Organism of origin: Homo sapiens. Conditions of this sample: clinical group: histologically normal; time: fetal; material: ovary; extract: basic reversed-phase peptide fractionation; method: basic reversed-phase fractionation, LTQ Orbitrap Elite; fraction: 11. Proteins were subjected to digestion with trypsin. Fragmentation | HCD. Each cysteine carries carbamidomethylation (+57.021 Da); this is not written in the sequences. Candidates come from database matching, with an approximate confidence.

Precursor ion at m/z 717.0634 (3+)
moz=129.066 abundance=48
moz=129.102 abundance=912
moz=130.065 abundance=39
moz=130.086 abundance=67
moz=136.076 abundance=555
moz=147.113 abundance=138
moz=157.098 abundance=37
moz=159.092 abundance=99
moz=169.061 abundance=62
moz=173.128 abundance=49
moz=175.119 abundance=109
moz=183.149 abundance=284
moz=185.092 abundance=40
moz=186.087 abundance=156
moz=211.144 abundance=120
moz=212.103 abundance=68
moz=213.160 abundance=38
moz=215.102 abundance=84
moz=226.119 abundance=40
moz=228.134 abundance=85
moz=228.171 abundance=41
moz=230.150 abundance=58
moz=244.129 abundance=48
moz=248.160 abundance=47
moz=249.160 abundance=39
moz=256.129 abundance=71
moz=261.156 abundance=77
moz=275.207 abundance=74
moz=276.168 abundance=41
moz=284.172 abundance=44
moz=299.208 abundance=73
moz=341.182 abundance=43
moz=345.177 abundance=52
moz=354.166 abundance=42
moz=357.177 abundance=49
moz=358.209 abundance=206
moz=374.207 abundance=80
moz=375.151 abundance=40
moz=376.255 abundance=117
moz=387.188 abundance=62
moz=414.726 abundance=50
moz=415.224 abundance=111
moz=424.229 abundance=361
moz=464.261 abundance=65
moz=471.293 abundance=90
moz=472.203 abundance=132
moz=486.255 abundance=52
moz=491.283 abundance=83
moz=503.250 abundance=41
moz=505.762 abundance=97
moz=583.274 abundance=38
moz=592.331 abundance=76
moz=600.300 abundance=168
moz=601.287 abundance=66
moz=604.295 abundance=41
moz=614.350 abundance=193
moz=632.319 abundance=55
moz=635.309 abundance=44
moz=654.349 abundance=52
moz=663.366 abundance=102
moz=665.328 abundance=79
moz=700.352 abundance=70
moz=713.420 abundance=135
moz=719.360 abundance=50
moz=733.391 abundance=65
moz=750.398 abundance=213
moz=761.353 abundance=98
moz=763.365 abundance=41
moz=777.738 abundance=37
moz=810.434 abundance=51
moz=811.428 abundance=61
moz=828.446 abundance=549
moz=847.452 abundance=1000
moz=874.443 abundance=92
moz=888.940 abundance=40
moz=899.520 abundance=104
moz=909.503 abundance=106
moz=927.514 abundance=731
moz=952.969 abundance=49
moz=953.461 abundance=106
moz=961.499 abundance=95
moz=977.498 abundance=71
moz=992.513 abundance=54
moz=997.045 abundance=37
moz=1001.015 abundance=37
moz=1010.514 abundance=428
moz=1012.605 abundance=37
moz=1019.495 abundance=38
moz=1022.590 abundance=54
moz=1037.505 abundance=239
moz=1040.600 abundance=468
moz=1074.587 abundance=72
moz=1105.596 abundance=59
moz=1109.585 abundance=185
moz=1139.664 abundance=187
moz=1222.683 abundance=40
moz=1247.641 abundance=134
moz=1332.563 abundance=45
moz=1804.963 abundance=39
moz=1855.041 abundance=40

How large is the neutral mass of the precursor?
In daltons, 2148.168, from (m/z − 1.00728) × 3.

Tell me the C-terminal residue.
The residue is lysine (K).

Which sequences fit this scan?
#1 KVTEGVVDVIVYPSATDKTK, very high, 99%

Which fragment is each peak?
- y1+, 147.113
- y2+, 248.160
- y3+, 376.255
- y4+, 491.283
- y5+, 592.331
- y6+, 663.366
- y7+, 750.398
- y8+, 847.452
- y8++, 424.229
- y9+, 1010.514
- y9++, 505.762
- y10+, 1109.585
- b2+, 228.171
- b6+, 614.350
- b7+, 713.420
- b8+, 828.446
- b8++, 414.726
- b9+, 927.514
- b9++, 464.261
- b10+, 1040.600
- b11+, 1139.664
- y1-H2O+, 129.102
- y1-NH3+, 130.086
- y2-H2O+, 230.150
- y8-H2O++, 415.224
- y9-H2O+, 992.513
- b2-NH3+, 211.144
- b8-H2O+, 810.434
- b9-H2O+, 909.503
- b10-H2O+, 1022.590
- a9+, 899.520
- a10+, 1012.605
- GV internal, 157.098
- PS internal, 185.092
- VI internal, 213.160
- VD internal, 215.102
- DK internal, 244.129
- PSA internal, 256.129
- TDK internal, 345.177
- PSAT internal, 357.177
- SATD internal, 375.151
- VTEG internal, 387.188
- PSATD internal, 472.203
- PSATDK internal, 600.300
- Imm-Y, 136.076

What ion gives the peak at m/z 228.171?
m/z 228.171 is labelled b2+, which refers to the first 2 residues (KV), charge 1+.

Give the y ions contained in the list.
y1, y2, y3, y4, y5, y6, y7, y8, y9 and y10.